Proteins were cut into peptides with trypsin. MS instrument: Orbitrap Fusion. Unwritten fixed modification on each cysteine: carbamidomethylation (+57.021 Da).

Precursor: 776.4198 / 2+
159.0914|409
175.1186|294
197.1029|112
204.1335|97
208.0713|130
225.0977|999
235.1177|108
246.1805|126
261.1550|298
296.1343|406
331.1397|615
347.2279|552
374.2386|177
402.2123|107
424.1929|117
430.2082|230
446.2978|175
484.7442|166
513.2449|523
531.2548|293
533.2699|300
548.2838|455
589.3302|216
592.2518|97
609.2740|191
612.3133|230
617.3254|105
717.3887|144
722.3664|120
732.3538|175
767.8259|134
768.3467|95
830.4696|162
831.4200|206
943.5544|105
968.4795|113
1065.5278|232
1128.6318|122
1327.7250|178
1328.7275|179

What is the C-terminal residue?
Lysine, symbol K.

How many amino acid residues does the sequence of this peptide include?
It has 15 residues.

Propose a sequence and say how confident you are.
SHAQNALIQSQLGGK
Estimated probability: 90%
Runners-up: n/a

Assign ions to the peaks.
197.1029 a2; 204.1335 y2; 225.0977 b2; 261.1550 y3; 296.1343 b3; 374.2386 y4; 424.1929 b4; 589.3302 y6; 592.2518 b6-NH3; 609.2740 b6; 717.3887 y7; 830.4696 y8; 943.5544 y9; 1128.6318 y11; 1327.7250 y13; 1328.7275 y13 isotope
Probable second peptide in the scan: EDGDAPHVDLEAER [z=2] - 175.1186 y1; 617.3254 y5; 732.3538 y6; 831.4200 y7; 968.4795 y8; 1065.5278 y9